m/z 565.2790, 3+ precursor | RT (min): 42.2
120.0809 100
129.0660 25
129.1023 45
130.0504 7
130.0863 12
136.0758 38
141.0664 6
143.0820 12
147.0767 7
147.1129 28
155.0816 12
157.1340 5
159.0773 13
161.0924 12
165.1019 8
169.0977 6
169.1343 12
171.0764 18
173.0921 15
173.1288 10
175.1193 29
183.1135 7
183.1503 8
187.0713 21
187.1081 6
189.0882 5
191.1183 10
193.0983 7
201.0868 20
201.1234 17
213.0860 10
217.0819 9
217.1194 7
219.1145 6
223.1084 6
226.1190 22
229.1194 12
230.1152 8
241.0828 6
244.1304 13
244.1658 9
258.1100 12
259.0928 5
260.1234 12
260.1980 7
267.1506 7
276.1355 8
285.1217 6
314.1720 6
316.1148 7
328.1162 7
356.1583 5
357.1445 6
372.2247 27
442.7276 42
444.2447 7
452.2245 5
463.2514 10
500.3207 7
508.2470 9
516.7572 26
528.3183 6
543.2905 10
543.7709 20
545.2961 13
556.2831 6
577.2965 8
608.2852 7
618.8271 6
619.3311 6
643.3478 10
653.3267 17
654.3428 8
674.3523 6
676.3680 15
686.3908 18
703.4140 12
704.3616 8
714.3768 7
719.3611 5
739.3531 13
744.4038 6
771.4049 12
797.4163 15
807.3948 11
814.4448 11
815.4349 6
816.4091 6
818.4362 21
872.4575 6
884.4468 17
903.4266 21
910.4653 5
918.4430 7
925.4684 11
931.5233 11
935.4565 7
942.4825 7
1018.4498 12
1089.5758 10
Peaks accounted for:
mz,ion
147.1129,y1 +K
372.2247,y3 +PQ
500.3207,y4 +K
686.3908,y6 +GE
814.4448,y7 +Q
1089.5758,y9 +FQ
545.2961,y9++
618.8271,y10++ +F
654.3428,y11++ +A
129.0660,b2 +AG
258.1100,b3 +E
129.1023,y1-H2O
130.0863,y1-NH3
797.4163,y7-NH3
925.4684,y8-NH3
230.1152,a3
316.1148,int(GEE)
120.0809,imm F
619.3311,y10++ isotope
Candidates, best first:
1) AGEEAFFQQGEKPQK (secure)
Modifications: none
Theoretical neutral mass: 1692.8107 Da
Explained intensity: 29%
Cleavages seen: 10 of 14
Precursor neutral mass: 1692.815 Da
Stretches of unproven order: A1-G2, F7-Q8, G10-E11, P13-Q14

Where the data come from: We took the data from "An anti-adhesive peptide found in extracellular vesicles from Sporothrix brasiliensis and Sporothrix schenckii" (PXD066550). Species: Sporothrix sp. The digest was prepared with trypsin. Spectra from Orbitrap Exploris 480, fragmentation method HCD.